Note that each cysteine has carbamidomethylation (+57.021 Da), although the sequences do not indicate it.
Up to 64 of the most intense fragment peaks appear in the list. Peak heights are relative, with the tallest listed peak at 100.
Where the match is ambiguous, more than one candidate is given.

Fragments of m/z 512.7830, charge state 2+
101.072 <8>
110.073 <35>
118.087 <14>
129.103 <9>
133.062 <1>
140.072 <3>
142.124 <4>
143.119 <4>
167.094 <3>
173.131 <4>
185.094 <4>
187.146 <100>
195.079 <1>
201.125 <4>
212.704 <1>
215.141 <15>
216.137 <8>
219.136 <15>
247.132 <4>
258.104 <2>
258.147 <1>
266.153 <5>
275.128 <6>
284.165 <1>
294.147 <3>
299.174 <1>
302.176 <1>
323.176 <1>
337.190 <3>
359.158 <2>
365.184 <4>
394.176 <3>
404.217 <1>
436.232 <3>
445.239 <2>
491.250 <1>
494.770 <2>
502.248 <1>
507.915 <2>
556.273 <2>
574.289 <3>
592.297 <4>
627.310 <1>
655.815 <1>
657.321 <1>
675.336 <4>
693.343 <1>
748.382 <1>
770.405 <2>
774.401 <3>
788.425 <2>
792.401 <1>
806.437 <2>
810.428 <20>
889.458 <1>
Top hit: SKTSSTTVTL
Certainty: 85%
Runners-up: something else, 15%
Mass error: +6.5 ppm
Explained intensity: 13%
Bonds covered: 6 of 9
Measured neutral mass: 1023.551 Da
Stretches of unproven order: S1-K2, T3-S4, T9-L10
Ion assignments: 215.141 -> y2-H2O; 216.137 -> b2; 299.174 -> b3-H2O; 404.217 -> b4; 491.250 -> b5; 574.289 -> b6-H2O; 592.297 -> b6; 675.336 -> b7-H2O; 693.343 -> b7; 774.401 -> b8-H2O; 792.401 -> b8

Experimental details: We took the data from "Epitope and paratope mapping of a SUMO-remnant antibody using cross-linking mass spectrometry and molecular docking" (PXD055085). The sample under study is from Oryctolagus sp. 'Rabbit_OD'. Experimental condition: material: purified SUMO-remnant antibody; treatment: cross-linked with NQTGG peptide (DSS). Protein digestion was performed with chymotrypsin.